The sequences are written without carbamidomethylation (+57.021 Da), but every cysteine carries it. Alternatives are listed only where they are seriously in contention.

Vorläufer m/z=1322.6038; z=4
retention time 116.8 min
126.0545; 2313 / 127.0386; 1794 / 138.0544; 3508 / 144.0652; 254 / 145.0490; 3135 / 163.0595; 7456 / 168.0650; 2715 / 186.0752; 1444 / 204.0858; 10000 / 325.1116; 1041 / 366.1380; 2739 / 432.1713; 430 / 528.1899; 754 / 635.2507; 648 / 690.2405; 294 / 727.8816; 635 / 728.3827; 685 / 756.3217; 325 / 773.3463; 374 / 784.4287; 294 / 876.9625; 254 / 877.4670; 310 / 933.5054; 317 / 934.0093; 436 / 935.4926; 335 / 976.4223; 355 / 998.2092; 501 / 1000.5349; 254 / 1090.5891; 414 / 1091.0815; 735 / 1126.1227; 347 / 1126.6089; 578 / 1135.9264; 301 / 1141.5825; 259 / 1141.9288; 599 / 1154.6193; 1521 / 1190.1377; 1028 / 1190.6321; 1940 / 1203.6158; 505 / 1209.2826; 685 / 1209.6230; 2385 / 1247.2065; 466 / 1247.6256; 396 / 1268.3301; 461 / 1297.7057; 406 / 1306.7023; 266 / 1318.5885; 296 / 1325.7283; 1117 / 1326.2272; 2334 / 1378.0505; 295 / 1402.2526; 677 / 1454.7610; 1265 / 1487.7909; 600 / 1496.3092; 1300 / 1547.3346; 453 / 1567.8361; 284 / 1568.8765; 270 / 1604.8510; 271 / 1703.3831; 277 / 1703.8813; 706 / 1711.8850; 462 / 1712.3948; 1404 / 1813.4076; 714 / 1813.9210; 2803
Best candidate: TN(HexNAc2Hex9)DTPMIGTLAGANSLLNALPEEVIQHTFNLK
Certainty: good, 90%
Modified residues: an N-glycan of composition HexNAc2Hex9 on N2
Elemental formula: C220H360N42O104S
Precursor mass error: -0.6 ppm
Share of listed intensity explained: 65%
Cleavages seen: 10 of 31
Precursor neutral mass: 5286.386 Da
Peak annotations:
126.0545; 2313 "none" / 127.0386; 1794 "none" / 138.0544; 3508 "HexNAc fragment oxonium" / 144.0652; 254 "HexNAc fragment oxonium" / 145.0490; 3135 "none" / 163.0595; 7456 "none" / 168.0650; 2715 "HexNAc-2H2O oxonium" / 186.0752; 1444 "HexNAc-H2O oxonium" / 204.0858; 10000 "HexNAc oxonium" / 325.1116; 1041 "none" / 366.1380; 2739 "HexHexNAc oxonium" / 432.1713; 430 "b4" / 528.1899; 754 "Hex2HexNAc oxonium" / 635.2507; 648 "none" / 690.2405; 294 "none" / 727.8816; 635 "y12++" / 728.3827; 685 "y12++ iso1" / 756.3217; 325 "b7-NH3" / 773.3463; 374 "b7" / 784.4287; 294 "y13++" / 876.9625; 254 "y15++" / 877.4670; 310 "y15++ iso1" / 933.5054; 317 "y16++" / 934.0093; 436 "y16++ iso1" / 935.4926; 335 "none" / 976.4223; 355 "none" / 998.2092; 501 "none" / 1000.5349; 254 "none" / 1090.5891; 414 "y19++" / 1091.0815; 735 "y19++ iso1" / 1126.1227; 347 "y20++" / 1126.6089; 578 "none" / 1135.9264; 301 "none" / 1141.5825; 259 "Y0+++" / 1141.9288; 599 "none" / 1154.6193; 1521 "y21++" / 1190.1377; 1028 "y22++" / 1190.6321; 1940 "y22++ iso1" / 1203.6158; 505 "none" / 1209.2826; 685 "Y1+++" / 1209.6230; 2385 "Y1+++ iso1" / 1247.2065; 466 "none" / 1247.6256; 396 "none" / 1268.3301; 461 "none" / 1297.7057; 406 "none" / 1306.7023; 266 "none" / 1318.5885; 296 "none" / 1325.7283; 1117 "y25++" / 1326.2272; 2334 "y25++ iso1" / 1378.0505; 295 "none" / 1402.2526; 677 "none" / 1454.7610; 1265 "y12" / 1487.7909; 600 "y28-NH3++" / 1496.3092; 1300 "y28++" / 1547.3346; 453 "none" / 1567.8361; 284 "y13" / 1568.8765; 270 "none" / 1604.8510; 271 "none" / 1703.3831; 277 "none" / 1703.8813; 706 "none" / 1711.8850; 462 "Y0++" / 1712.3948; 1404 "Y0++ iso1" / 1813.4076; 714 "Y1++" / 1813.9210; 2803 "Y1++ iso1"

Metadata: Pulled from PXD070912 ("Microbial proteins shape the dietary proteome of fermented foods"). Sample details: material: tempeh; extract: SDS lysate, S-Trap tryptic peptides. Digest: trypsin. Setup: Orbitrap Exploris 480, HCD.